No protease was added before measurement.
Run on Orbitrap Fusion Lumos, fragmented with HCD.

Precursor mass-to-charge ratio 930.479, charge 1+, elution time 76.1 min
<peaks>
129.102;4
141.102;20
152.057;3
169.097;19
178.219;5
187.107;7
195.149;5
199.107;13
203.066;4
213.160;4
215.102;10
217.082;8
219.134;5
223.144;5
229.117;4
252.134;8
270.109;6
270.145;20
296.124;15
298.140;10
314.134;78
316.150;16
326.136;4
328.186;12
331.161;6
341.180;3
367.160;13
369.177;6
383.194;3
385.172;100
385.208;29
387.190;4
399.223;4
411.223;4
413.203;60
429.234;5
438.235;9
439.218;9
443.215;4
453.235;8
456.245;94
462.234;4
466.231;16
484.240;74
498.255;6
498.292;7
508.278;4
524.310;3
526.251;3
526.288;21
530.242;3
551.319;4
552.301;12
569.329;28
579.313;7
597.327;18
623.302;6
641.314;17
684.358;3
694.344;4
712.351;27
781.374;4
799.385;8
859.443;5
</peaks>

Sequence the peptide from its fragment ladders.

A precursor at m/z 930.479 with charge 1+ means a neutral mass of 929.472 Da.

b ladder from the N-terminus, baseline proton = 1.007:
b2 169.097: +168.090 = a gap that could be A + P
b3 270.145: +101.048 = T
b4 385.172: +115.027 = D
b5 484.240: +99.068 = V
b6 597.327: +113.087 = L/I
b7 712.351: +115.024 = D
b8 799.385: +87.034 = S
MH+ less water exceeds the last b ion by 113.08, corresponding to L/I

These steps get as far as [168.090]TDVLDSL, leaving the gaps open. Mass does not tell L from I, so L stands for either.

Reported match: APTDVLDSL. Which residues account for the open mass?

168.090 Da is AP, whose residues add up to 168.090.
Whole peptide: calculated 929.471 Da, measured 929.472.

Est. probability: 99%
Peak labels: 385.17 -> b4+, 456.25 -> a5+, 314.13 -> int(PTD), 484.24 -> b5+, 413.20 -> int(PTDV), 569.33 -> a6+, 712.35 -> b7+, 526.29 -> int(PTDVL), 270.15 -> b3+, 141.10 -> a2+, 169.10 -> b2+, 597.33 -> b6+, 641.31 -> int(PTDVLD), 466.23 -> b5-H2O+, 316.15 -> y3-H2O+, 296.12 -> int(PTD-H2O), 367.16 -> b4-H2O+, 328.19 -> int(DVL), 799.39 -> b8+, 579.31 -> b6-H2O+, 429.23 -> y4-H2O+, 859.44 -> y8+, 219.13 -> y2+, 781.37 -> b8-H2O+, 443.22 -> int(DVLD), 694.34 -> b7-H2O+, 684.36 -> a7+